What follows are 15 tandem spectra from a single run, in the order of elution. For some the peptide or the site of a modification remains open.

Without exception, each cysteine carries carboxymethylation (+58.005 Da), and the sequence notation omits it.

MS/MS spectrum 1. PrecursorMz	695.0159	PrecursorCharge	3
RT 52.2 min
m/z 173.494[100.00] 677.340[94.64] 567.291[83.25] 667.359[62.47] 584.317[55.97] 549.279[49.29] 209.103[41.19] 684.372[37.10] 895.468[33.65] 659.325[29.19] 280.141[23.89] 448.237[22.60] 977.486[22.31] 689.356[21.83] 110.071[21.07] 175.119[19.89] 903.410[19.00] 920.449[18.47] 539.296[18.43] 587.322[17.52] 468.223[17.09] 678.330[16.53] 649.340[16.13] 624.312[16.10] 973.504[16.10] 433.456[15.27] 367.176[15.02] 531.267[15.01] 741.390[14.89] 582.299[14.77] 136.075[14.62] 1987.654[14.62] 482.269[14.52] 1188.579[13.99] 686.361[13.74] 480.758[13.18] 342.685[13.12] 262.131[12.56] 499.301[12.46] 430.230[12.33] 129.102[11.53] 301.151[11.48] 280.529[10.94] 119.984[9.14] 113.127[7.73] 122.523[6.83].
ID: SPARPQPGEGPGGPGGPPEVSR (prob. 90%)
Modified residues: none
Molecular formula: C88H139N29O30
Calculated mass: 2082.0243 Da
Fragment assignments: y(1) 175.119 | y(6)++ 342.685 | y(9)++ 448.237 | y(13)++ 582.299 | y(5) 587.322 | y(6) 684.372 | y(7) 741.390 | y(9) 895.468 | b(9) 920.449 | b(10) 977.486 | b(13) 1188.579

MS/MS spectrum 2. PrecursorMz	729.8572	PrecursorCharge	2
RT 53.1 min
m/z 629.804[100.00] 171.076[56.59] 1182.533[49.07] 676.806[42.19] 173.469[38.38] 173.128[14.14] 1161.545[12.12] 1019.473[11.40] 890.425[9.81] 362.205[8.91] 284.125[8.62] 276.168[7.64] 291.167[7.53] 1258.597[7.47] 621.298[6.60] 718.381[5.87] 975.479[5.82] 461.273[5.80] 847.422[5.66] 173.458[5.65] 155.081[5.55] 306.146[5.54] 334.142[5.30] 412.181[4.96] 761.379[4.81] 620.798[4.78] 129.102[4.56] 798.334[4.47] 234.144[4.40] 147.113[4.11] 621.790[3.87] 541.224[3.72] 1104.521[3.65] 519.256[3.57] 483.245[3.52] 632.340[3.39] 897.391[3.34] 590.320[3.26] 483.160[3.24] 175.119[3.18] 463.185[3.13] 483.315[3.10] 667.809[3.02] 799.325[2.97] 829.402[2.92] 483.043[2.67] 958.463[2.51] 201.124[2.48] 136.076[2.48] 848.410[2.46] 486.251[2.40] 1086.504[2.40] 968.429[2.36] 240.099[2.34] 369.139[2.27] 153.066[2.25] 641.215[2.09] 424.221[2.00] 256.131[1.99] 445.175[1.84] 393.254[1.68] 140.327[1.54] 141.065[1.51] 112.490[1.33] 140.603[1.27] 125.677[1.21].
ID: SLPGEQEQEVAGSK (prob. 99%)
Modified residues: none
Molecular formula: C60H99N17O25
Calculated mass: 1457.6998 Da
Fragment assignments: y(1)-H2O 129.102 | y(1) 147.113 | a(2) 173.128 | b(2) 201.124 | y(2) 234.144 | PGE internal 284.125 | y(3) 291.167 | y(4) 362.205 | y(5) 461.273 | PGEQE internal 541.224 | y(6) 590.320 | y(12)-H2O++ 620.798 | y(12)-H2O++ 13C 621.298 | y(12)++ 629.804 | y(7) 718.381 | y(8)-H2O 829.402 | y(8) 847.422 | y(9)-NH3 958.463 | y(9) 975.479 | y(10)-H2O 1086.504 | y(10) 1104.521 | y(11) 1161.545 | y(12) 1258.597

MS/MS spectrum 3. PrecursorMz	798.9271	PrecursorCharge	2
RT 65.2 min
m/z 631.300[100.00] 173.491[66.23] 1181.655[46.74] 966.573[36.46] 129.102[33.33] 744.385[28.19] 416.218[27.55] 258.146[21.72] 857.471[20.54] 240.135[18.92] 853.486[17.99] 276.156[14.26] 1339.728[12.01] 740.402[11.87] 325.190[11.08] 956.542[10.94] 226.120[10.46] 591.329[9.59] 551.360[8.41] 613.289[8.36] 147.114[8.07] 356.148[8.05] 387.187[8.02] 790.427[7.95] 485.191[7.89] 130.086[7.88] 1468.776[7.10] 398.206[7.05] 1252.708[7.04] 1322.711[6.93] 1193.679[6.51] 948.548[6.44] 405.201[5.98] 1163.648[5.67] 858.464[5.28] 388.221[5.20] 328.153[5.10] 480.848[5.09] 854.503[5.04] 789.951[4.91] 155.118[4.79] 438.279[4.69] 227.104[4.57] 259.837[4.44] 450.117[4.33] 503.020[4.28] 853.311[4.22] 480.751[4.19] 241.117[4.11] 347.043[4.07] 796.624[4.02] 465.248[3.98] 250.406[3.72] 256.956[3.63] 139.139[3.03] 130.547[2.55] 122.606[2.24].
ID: KESAPQVLLPEEEK (prob. 99%)
Modified residues: none
Molecular formula: C70H117N17O25
Calculated mass: 1595.8407 Da
Fragment assignments: y(1)-H2O 129.102 | y(1)-NH3 130.086 | y(1) 147.114 | PQ internal 226.120 | PE internal 227.104 | b(2)-H2O 240.135 | b(2) 258.146 | y(2) 276.156 | PQV internal 325.190 | b(3)-NH3 328.153 | PEE internal 356.148 | y(3)-H2O 387.187 | a(4) 388.221 | b(4)-H2O 398.206 | y(3) 405.201 | b(4) 416.218 | PQVL internal 438.279 | PEEE internal 485.191 | PQVLL internal 551.360 | y(10)++ 591.329 | y(5)-H2O 613.289 | y(5) 631.300 | b(7) 740.402 | y(6) 744.385 | precursor-NH3++ 790.427 | b(8) 853.486 | y(7) 857.471 | y(8) 956.542 | b(9) 966.573 | y(10)-H2O 1163.648 | y(10) 1181.655 | y(12)-NH3 1322.711 | y(12) 1339.728 | y(13) 1468.776

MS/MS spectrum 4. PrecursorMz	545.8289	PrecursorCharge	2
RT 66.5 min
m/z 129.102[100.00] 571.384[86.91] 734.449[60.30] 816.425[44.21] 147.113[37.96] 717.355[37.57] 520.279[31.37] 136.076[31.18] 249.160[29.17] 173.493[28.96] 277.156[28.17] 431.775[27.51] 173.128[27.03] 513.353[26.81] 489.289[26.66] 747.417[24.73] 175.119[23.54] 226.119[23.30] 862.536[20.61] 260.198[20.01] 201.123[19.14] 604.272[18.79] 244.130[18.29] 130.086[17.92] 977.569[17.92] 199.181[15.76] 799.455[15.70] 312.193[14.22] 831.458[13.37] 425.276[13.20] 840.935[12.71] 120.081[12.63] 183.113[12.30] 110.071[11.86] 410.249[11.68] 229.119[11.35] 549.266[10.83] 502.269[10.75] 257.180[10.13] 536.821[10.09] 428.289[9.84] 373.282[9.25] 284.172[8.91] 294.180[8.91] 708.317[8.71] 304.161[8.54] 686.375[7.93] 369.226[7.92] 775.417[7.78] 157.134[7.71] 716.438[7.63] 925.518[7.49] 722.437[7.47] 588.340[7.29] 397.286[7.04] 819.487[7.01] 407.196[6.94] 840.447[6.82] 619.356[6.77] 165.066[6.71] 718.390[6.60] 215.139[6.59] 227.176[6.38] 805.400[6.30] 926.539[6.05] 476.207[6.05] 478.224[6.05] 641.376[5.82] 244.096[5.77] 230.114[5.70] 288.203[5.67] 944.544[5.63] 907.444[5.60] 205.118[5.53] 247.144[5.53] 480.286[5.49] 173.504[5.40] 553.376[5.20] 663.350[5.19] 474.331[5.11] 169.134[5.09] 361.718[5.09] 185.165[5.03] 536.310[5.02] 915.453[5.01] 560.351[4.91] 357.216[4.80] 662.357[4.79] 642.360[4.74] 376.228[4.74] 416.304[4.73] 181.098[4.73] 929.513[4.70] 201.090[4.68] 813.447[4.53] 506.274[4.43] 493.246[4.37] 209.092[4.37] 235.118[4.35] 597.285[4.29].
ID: LDKYPTLLK (prob. 99%)
Modified residues: none
Molecular formula: C52H87N11O14
Calculated mass: 1089.6434 Da
Fragment assignments: y(1)-H2O 129.102 | y(1)-NH3 130.086 | immonium Y 136.076 | y(1) 147.113 | a(2) 201.123 | b(2) 229.119 | y(2) 260.198 | PTL-H2O internal 294.180 | PTL internal 312.193 | b(3) 357.216 | y(3) 373.282 | DKY internal 407.196 | PTLL internal 425.276 | y(7)++ 431.775 | y(4) 474.331 | y(8)-H2O++ 480.286 | y(8)++ 489.289 | b(4)-H2O 502.269 | b(4) 520.279 | precursor-H2O++ 536.821 | y(5)-H2O 553.376 | y(5) 571.384 | y(6)-H2O 716.438 | b(6) 718.390 | y(6) 734.449 | b(7)-H2O 813.447 | b(7) 831.458 | y(7) 862.536 | b(8)-H2O 926.539 | b(8) 944.544 | y(8) 977.569
Probable co-eluting peptide: YLVIQGDER (2+, m/z 546.79): y(1) 175.119 | b(2) 277.156 | y(2) 304.161 | y(5) 604.272 | y(6) 717.355 | y(7) 816.425 | y(8) 929.513

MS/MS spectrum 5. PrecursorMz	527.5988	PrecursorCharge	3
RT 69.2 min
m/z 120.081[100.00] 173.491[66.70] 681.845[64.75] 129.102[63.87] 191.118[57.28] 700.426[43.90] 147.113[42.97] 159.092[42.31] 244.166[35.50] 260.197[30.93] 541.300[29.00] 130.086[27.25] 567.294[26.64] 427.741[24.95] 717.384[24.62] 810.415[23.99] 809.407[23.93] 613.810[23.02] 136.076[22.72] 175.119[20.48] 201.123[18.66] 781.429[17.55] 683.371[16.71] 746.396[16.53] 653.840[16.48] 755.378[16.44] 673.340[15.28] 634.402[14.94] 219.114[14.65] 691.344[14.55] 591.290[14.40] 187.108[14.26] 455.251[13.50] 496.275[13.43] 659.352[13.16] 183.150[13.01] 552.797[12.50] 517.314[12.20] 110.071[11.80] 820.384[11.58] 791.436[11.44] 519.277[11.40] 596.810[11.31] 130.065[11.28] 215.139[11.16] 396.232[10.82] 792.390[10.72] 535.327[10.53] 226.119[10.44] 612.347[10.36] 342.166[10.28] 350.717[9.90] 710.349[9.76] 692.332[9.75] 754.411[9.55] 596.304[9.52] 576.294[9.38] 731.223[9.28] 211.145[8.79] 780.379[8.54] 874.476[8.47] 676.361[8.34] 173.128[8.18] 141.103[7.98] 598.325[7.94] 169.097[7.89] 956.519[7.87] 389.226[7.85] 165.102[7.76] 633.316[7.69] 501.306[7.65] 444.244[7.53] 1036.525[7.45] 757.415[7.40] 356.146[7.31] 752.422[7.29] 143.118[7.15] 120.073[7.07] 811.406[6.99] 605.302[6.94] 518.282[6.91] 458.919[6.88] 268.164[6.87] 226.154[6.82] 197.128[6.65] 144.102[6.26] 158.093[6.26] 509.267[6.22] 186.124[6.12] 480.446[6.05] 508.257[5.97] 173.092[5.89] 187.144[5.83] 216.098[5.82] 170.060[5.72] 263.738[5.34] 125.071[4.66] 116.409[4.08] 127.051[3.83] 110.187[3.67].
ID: AFGNSTEKLDEELK (prob. 99%)
Modified residues: none
Molecular formula: C68H109N17O26
Calculated mass: 1579.7730 Da
Fragment assignments: immonium F 120.081 | y(1)-H2O 129.102 | y(1)-NH3 130.086 | y(1) 147.113 | a(2) 191.118 | b(2) 219.114 | y(2) 260.197 | y(4) 518.282 | y(9)++ 552.797 | y(10)++ 596.304 | y(10)++ 13C 596.810 | y(5) 633.316 | y(12)-NH3++ 673.340 | y(12)++ 681.845 | y(6) 746.396 | y(13)++ 755.378 | y(7) 874.476

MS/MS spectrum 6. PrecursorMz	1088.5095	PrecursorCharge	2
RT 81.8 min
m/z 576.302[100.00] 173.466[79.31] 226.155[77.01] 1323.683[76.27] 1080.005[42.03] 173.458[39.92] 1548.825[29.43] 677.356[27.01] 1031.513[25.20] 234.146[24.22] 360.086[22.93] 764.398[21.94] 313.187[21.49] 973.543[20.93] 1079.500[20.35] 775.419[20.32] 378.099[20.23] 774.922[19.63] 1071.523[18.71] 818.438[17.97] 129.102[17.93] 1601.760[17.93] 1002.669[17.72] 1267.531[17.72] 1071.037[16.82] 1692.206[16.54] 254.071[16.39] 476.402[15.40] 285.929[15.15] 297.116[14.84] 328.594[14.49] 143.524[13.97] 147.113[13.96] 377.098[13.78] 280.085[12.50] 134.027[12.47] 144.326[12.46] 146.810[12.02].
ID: DTCYSPKPSVYLSTPSSASK (prob. 90%)
Modified residues: only the fixed ones
Molecular formula: C94H146N22O35S
Calculated mass: 2175.0042 Da
Fragment assignments: y(1)-H2O 129.102 | y(1) 147.113 | PK internal 226.155 | y(2) 234.146 | SPK internal 313.187 | b(3)-H2O 360.086 | b(3) 378.099 | y(6) 576.302 | y(7) 677.356 | y(15)++ 774.922 | y(15)++ 13C 775.419 | y(16)++ 818.438 | precursor-NH3++ 1080.005 | y(13) 1323.683 | y(15) 1548.825

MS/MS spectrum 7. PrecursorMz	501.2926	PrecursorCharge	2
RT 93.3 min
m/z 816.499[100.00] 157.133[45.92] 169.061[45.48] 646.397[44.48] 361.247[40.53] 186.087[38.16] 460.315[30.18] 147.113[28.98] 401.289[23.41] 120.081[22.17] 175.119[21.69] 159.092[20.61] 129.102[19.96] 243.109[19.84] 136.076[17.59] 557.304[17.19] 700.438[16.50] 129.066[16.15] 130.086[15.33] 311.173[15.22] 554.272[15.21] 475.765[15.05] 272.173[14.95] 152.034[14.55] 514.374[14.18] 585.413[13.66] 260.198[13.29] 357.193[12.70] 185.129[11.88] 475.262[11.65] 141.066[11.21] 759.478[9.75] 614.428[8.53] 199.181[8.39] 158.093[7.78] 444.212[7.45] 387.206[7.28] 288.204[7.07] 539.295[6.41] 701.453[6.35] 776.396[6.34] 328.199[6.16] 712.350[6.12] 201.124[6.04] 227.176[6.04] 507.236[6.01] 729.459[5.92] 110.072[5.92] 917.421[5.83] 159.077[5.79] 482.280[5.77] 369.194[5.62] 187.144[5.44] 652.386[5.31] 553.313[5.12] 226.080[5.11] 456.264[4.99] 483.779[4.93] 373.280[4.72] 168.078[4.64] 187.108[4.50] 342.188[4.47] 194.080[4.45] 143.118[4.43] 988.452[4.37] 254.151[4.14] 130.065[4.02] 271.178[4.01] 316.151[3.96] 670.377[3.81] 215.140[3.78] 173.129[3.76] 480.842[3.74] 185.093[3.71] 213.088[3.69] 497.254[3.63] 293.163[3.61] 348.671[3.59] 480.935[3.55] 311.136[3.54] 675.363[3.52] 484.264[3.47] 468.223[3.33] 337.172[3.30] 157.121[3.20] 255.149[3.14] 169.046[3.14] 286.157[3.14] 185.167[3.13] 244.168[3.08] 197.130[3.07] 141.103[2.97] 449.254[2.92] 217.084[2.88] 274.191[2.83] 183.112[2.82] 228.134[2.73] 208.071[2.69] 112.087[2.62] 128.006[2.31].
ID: GQGLWVTLK (prob. 99%)
Modified residues: none
Molecular formula: C47H76N12O12
Calculated mass: 1000.5706 Da
Fragment assignments: y(1)-H2O 129.102 | y(1)-NH3 130.086 | y(1) 147.113 | a(2) 158.093 | immonium W 159.092 | b(2)-H2O 168.078 | b(2)-NH3 169.061 | b(2) 186.087 | b(3)-NH3 226.080 | b(3) 243.109 | y(2) 260.198 | GLW internal 357.193 | y(3) 361.247 | WVT-H2O internal 369.194 | WVT internal 387.206 | GLWV internal 456.264 | y(4) 460.315 | y(5) 646.397 | y(6) 759.478 | y(7) 816.499
Probable co-eluting peptide: GQRPDFTDAIILR (3+, m/z 501.28): y(1) 175.119 | y(2) 288.204 | b(3) 342.188 | y(3) 401.289 | y(4) 514.374 | b(5) 554.272 | y(5) 585.413 | y(6) 700.438 | b(9) 988.452

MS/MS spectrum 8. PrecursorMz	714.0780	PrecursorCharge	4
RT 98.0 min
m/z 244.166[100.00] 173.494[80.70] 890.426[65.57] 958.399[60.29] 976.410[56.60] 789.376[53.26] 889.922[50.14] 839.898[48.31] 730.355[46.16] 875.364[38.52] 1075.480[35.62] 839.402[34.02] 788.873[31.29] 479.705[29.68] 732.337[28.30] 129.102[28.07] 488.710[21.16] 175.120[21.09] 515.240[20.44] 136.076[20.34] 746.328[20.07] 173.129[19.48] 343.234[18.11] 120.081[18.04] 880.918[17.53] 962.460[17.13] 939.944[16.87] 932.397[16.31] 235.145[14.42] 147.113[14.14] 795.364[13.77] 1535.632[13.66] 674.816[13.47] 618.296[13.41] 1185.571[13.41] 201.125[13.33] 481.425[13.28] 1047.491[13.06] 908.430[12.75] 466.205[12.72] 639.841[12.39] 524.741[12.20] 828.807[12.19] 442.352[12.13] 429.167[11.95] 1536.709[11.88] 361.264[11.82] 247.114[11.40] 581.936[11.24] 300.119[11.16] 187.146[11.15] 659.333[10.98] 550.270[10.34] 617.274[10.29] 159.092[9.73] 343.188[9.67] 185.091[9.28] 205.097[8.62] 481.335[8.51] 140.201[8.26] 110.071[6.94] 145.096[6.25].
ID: CLRGEEETVTTLDYSHCSLEQVPK (prob. 99%)
Modified residues: only the fixed ones
Molecular formula: C119H189N31O46S2
Calculated mass: 2852.2844 Da
Fragment assignments: immonium H 110.071 | y(1)-H2O 129.102 | immonium Y 136.076 | y(1) 147.113 | TV-CO internal 173.129 | TV internal 201.125 | y(2) 244.166 | a(2) 247.114 | y(3) 343.234 | b(8)-H2O++ 479.705 | b(8)++ 488.710 | b(5) 617.274 | y(11)++ 674.816 | y(12)++ 732.337 | b(6) 746.328 | y(13)++ 788.873 | y(20)+++ 789.376 | y(14)++ 839.402 | y(14)++ 13C 839.898 | b(7) 875.364 | y(15)-H2O++ 880.918 | y(15)++ 889.922 | y(15)++ 13C 890.426 | b(8)-H2O 958.399 | b(8) 976.410 | a(9) 1047.491 | b(9) 1075.480 | y(10) 1185.571

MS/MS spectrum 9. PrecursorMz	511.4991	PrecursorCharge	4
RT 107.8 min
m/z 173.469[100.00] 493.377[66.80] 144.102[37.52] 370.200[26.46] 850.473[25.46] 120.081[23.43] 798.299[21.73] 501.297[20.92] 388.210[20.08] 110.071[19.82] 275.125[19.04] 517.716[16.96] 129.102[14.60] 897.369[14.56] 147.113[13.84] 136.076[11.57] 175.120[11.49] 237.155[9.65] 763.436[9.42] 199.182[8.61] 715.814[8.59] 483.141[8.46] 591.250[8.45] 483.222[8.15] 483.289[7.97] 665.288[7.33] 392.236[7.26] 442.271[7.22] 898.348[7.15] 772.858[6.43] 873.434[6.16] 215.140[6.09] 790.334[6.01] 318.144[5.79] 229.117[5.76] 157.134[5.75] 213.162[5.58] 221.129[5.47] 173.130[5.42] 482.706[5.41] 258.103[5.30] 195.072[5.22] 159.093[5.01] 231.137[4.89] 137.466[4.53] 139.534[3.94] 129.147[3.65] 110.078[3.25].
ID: HHLLLTFFHVSCDNSSK (prob. 99%)
Modified residues: only the fixed ones
Molecular formula: C91H135N25O27S
Calculated mass: 2041.9680 Da
Fragment assignments: immonium H 110.071 | immonium F 120.081 | y(1)-H2O 129.102 | y(1) 147.113 | b(2) 275.125 | b(3)-H2O 370.200 | b(3) 388.210 | b(4)-H2O 483.289 | b(4) 501.297 | y(9)++ 517.716 | y(10)++ 591.250 | y(7) 798.299 | y(8) 897.369

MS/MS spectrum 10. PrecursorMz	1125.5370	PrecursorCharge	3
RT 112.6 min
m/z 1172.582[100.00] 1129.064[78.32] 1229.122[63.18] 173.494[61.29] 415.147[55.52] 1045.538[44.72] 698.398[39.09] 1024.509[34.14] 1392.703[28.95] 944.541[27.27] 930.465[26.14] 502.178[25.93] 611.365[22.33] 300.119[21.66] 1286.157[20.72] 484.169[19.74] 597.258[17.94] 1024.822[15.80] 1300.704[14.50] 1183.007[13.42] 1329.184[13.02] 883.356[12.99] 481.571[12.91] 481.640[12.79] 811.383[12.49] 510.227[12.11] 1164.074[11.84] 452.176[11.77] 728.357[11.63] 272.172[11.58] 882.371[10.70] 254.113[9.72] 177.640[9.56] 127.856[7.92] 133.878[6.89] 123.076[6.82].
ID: ESSPSDDSIISPLSEDSQAEAEGVFVSPNKPR (prob. 90%)
Modified residues: none
Molecular formula: C142H224N38O57
Calculated mass: 3373.5798 Da
Fragment assignments: y(2) 272.172 | PSD internal 300.119 | PSDD internal 415.147 | PSDDS internal 502.178 | y(5) 611.365 | y(6) 698.398 | y(8) 944.541 | y(29)+++ 1024.509 | y(21)++ 1129.064 | y(22)-NH3++ 1164.074 | y(22)++ 1172.582 | y(23)++ 1229.122 | y(12) 1300.704 | y(25)++ 1329.184

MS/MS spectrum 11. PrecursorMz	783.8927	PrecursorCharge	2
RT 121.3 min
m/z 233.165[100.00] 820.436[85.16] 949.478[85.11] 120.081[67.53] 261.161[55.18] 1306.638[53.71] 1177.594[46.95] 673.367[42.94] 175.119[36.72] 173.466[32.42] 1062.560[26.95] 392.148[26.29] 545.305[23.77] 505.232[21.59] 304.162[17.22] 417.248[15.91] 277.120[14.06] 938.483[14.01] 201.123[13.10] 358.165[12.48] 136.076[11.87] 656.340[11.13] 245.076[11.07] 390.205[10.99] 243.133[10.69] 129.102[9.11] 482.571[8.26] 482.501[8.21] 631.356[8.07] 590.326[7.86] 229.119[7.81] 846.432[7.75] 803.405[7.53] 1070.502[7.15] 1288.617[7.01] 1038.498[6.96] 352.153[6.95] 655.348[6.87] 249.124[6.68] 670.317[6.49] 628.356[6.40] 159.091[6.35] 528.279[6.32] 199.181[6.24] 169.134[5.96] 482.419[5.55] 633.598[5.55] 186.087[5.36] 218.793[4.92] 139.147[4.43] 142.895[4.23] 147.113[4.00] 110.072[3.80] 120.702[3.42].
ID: LFEDLEFQQLER (prob. 99%)
Modified residues: none
Molecular formula: C71H107N17O23
Calculated mass: 1565.7726 Da
Fragment assignments: immonium F 120.081 | y(1) 175.119 | DL-CO internal 201.123 | DL internal 229.119 | a(2) 233.165 | LE internal 243.133 | ED internal 245.076 | FE-CO internal 249.124 | b(2) 261.161 | FE internal 277.120 | y(2) 304.162 | EDL internal 358.165 | b(3) 390.205 | FED internal 392.148 | y(3) 417.248 | b(4) 505.232 | y(4)-NH3 528.279 | y(4) 545.305 | y(5)-H2O 655.348 | y(5)-NH3 656.340 | y(5) 673.367 | y(6)-NH3 803.405 | y(6) 820.436 | y(7) 949.478 | y(8) 1062.560 | y(9) 1177.594 | y(10)-H2O 1288.617 | y(10) 1306.638

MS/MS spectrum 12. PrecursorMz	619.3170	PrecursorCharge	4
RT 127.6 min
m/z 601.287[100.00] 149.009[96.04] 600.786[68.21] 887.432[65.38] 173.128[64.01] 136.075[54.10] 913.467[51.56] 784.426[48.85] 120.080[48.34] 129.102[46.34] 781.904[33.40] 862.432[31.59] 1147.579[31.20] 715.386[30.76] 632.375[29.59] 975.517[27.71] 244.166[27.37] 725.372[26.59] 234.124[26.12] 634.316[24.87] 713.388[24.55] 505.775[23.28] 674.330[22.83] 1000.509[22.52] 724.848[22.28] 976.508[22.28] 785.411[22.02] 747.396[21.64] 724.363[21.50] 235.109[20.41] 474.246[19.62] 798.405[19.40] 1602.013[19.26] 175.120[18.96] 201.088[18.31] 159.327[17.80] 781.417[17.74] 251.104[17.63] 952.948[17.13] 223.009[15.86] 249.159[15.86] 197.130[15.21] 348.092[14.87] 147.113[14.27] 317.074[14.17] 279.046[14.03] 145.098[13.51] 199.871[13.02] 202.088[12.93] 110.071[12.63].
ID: KIEIGDGAELTAEFLYDEVHPK (prob. 99%)
Modified residues: none
Molecular formula: C112H172N26O37
Calculated mass: 2473.2377 Da
Fragment assignments: immonium H 110.071 | immonium F 120.080 | y(1)-H2O 129.102 | immonium Y 136.075 | y(1) 147.113 | y(2) 244.166 | y(11)++ 674.330 | b(7) 713.388 | y(6) 724.363 | y(12)++ 724.848 | b(8) 784.426 | b(15)-H2O++ 785.411 | y(7) 887.432 | b(9) 913.467 | y(8) 1000.509 | y(9) 1147.579

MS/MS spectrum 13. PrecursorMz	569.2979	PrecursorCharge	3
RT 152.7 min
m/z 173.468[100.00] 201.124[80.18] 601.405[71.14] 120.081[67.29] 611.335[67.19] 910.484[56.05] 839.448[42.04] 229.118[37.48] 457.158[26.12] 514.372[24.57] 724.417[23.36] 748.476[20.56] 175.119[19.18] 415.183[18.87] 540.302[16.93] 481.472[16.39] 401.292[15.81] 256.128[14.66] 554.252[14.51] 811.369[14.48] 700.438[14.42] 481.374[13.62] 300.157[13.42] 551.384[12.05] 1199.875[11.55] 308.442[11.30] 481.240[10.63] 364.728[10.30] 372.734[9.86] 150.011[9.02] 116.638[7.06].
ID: GPTVPDEDFFSLILR (prob. 90%)
Modified residues: none
Molecular formula: C79H120N18O24
Calculated mass: 1704.8723 Da
Fragment assignments: immonium F 120.081 | y(1) 175.119 | b(3) 256.128 | y(3) 401.292 | PDED internal 457.158 | y(4) 514.372 | y(5) 601.405 | y(6) 748.476

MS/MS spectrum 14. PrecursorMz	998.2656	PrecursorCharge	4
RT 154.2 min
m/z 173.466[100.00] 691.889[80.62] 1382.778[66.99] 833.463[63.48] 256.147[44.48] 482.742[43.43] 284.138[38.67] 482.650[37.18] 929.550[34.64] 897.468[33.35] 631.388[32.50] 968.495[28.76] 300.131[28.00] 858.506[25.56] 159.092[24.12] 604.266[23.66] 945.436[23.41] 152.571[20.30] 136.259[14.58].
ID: GAGNPQASTLALQSNITQCLLGQPWPLNEAQVQASVVK (prob. 60%)
Fragment assignments: immonium W 159.092 | b(4) 300.131 | y(6) 631.388 | y(13)++ 691.889 | y(15)++ 833.463 | y(8) 858.506 | y(16)++ 897.468 | y(9) 929.550 | b(11) 968.495 | y(13) 1382.778

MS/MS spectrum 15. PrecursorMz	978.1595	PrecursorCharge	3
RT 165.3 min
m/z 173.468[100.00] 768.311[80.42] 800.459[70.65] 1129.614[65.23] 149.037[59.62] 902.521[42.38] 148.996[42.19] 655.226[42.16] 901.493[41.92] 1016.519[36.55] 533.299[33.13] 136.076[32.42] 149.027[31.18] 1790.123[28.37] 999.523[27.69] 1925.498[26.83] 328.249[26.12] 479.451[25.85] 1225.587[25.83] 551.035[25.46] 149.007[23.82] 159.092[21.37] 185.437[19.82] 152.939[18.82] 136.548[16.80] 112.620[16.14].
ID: FM[Oxidation]CAQLPNPVLDSISIIDTPGILSGEK (prob. 90%)
Modified residues: oxidation on M2
Molecular formula: C129H210N30O43S2
Calculated mass: 2931.4609 Da
Fragment assignments: y(5) 533.299 | b(5) 655.226 | b(6) 768.311 | y(8) 800.459 | y(9) 901.493 | y(10)-NH3 999.523 | y(10) 1016.519 | y(11) 1129.614

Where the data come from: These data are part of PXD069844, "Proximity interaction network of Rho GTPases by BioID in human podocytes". Source organism: Homo sapiens. BioID proximity labelling in immortalized human podocytes with BirA-tagged RhoA, Rac1 and Cdc42 baits. Baits cover wild-type, nucleotide-free and constitutively active forms to map interactors of each nucleotide state. Conditions of this sample: material: immortalized podocytes, streptavidin pulldown; treatment: BioID bait Rac1; genotype: nucleotide-free mutant. Protein digestion was performed with trypsin. For these measurements the instrument was Orbitrap Fusion.